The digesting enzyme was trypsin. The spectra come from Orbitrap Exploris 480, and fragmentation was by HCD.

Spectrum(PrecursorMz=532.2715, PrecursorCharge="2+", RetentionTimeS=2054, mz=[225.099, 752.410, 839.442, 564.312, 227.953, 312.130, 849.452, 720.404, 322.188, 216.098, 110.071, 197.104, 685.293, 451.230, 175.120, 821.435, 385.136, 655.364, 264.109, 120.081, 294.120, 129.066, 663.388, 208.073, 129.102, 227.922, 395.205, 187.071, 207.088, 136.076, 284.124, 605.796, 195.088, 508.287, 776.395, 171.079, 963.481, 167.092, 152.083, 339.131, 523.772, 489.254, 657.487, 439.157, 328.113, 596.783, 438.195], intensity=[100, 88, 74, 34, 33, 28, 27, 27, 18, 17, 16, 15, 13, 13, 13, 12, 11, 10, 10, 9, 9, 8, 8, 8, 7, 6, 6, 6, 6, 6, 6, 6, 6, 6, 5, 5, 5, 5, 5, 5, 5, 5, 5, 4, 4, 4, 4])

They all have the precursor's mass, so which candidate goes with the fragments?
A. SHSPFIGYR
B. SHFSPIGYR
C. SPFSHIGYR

The peptide is SHSPFIGYR (A). Matched ions (b and y): 8 for A, 5 for B and 3 for C.

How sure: 99%
Ions assigned: 175.120 [y1 +R] | 395.205 [y3 +GY] | 508.287 [y4 +I] | 655.364 [y5 +F] | 752.410 [y6 +P] | 839.442 [y7 +S] | 225.099 [b2 +SH] | 312.130 [b3 +S] | 821.435 [y7-H2O] | 207.088 [b2-H2O] | 294.120 [b3-H2O] | 197.104 [a2] | 110.071 [H immonium] | 120.081 [F immonium] | 136.076 [Y immonium]